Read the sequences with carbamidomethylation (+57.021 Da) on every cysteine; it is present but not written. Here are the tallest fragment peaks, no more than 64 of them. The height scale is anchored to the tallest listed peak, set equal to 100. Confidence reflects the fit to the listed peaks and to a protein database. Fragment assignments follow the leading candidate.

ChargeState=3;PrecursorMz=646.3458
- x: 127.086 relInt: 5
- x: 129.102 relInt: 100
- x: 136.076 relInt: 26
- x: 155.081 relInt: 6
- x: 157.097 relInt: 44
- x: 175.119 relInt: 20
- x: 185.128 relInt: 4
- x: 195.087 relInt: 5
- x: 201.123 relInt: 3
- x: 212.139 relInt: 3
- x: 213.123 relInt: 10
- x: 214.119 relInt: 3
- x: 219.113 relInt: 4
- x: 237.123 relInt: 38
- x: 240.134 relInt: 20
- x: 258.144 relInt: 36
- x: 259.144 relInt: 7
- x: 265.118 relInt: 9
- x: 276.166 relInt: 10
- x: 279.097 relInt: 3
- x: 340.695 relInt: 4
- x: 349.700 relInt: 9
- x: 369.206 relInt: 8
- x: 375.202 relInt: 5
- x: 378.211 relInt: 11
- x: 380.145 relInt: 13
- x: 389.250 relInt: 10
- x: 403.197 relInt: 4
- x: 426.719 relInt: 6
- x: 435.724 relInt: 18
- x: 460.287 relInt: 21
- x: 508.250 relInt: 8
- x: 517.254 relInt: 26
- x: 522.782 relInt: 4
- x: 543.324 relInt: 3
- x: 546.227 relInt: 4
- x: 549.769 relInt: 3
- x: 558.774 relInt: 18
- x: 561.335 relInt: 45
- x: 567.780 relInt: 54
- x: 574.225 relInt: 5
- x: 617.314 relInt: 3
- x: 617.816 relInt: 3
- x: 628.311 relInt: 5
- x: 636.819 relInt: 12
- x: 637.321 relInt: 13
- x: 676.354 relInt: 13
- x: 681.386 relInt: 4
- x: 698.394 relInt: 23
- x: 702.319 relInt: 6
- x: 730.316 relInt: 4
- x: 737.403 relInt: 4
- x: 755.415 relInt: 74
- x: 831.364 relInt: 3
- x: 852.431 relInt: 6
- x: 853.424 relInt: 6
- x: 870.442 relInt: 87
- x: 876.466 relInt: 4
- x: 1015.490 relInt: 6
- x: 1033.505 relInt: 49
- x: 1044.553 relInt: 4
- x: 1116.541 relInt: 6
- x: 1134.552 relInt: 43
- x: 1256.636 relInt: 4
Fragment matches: 676.354 -> y6, 876.466 -> y8, 1044.553 -> y10, 522.782 -> y10(2+), 1256.636 -> y12, 155.081 -> b2, 681.386 -> b7, 129.102 -> y1-18, 201.123 -> y2-17, 127.086 -> a2
Best match: GPINSLVPDPATVPSHHAK
How sure: outside chance
Other contenders: GPINSLVPDPASIPSHHAK [outside chance]
More than one peptide fits the precursor and some of the fragments.
Neutral mass: 1936.016 Da

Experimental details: Sample details: organism: Metallosphaera javensis; material: whole cells; treatment: none (host monoculture). Enzyme: trypsin. MS2 spectra: HCD, acquired on Orbitrap Exploris 480.